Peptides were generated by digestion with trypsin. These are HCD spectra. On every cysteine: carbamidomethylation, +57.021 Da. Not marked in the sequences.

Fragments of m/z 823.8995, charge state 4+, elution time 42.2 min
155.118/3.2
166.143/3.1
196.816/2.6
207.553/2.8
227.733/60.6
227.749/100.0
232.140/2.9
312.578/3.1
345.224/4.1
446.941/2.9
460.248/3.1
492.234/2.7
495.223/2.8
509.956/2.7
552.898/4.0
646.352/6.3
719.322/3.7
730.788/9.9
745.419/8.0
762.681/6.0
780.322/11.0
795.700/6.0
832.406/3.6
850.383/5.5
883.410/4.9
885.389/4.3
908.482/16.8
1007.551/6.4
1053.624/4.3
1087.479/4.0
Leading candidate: DPSDDHGSHPSEAGAVPISSTQLVYVVSDLGR
Estimated probability: 90%
Intensity explained: 29%
Peaks accounted for: y(2) 232.140; y(3) 345.224; y(4) 460.248; y(6) 646.352; y(7) 745.419; y(8) 908.482; y(9) 1007.551; b(15)^2 730.788; b(16)^2 780.322; b(17)^3 552.898; b(18)^2 885.389; b(23)^3 762.681; b(24)^3 795.700